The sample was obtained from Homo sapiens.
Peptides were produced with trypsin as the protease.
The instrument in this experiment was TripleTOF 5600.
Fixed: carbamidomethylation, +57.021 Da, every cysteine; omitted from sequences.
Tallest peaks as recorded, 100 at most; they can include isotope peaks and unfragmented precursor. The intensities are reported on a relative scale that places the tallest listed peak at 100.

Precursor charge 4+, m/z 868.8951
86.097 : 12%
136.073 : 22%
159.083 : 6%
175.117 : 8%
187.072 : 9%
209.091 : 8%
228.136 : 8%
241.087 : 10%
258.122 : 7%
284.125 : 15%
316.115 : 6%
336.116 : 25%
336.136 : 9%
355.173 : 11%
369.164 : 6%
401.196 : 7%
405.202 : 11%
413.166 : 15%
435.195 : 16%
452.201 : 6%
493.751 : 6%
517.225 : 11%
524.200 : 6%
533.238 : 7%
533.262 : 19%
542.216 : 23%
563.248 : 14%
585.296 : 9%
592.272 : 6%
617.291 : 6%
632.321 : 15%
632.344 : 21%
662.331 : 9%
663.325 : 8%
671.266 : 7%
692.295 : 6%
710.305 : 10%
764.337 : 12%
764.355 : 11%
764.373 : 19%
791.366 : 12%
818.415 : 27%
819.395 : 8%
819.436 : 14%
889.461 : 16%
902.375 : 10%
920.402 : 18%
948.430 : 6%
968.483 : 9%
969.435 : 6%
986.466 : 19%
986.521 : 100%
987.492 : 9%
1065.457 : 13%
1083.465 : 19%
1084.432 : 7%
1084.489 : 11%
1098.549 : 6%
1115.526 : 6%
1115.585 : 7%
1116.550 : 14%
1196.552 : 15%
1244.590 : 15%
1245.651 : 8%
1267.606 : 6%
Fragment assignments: [(86.097, "immonium L/I"), (136.073, "immonium Y"), (175.117, "y1"), (187.072, "int. AD"), (228.136, "int. VQ"), (258.122, "int. AW"), (284.125, "int. EPG"), (316.115, "int. GEE"), (336.116, "b3"), (401.196, "y6-NH3^2"), (405.202, "y3"), (413.166, "int. EPGE"), (435.195, "b4"), (493.751, "y8^2"), (533.262, "y4"), (563.248, "b5"), (632.344, "y5"), (764.355, "y13^2"), (791.366, "b7"), (818.415, "y6"), (889.461, "y7"), (902.375, "b8-H2O"), (920.402, "b8"), (968.483, "y8-H2O"), (986.521, "y8"), (1065.457, "b9-H2O"), (1083.465, "b9"), (1196.552, "b10"), (1244.590, "y10"), (1267.606, "b11")]
Plausible peptides:
* DGYVQVEEYIADLYSAEPGEEEPAWVQTER, 99%
Chemical formula: C154H222N36O56
Precursor mass error: -3.4 ppm
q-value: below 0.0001
Order not fixed by the main ion series: D1-Y3, V6-E7, D12-E17, P18-E20, T28-E29